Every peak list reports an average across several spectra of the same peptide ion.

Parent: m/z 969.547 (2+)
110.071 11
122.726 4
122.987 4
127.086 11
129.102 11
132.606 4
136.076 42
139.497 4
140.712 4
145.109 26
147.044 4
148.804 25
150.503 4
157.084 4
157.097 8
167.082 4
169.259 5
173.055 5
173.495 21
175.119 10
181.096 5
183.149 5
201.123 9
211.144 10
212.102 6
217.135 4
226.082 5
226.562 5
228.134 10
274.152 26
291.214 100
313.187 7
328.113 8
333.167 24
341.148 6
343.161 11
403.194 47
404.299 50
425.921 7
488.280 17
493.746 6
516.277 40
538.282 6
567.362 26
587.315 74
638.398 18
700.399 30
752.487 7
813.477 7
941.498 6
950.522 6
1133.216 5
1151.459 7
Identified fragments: 291.214 -> y1, 404.299 -> y2, 567.362 -> y3, 638.398 -> y4, 274.152 -> b1, 403.194 -> b2, 516.277 -> b3, 587.315 -> b4, 700.399 -> b5, 813.477 -> b6, 488.280 -> a3, 136.076 -> imm. Y, 145.109 -> whole tag
Match: [iTRAQ4plex]-EELALIENMLAYLK[iTRAQ4plex]
Probability correct: 0.99
Modifications: an iTRAQ 4-plex tag on the N-terminus and an iTRAQ 4-plex tag on K14
Elemental formula: C83[13C]6H148N18[15N]2O25S
Bonds covered: 10 of 13
Residues whose order the peaks leave open: E7-L10

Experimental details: Origin (species): Plasmodium falciparum. Acquired with HCD fragmentation.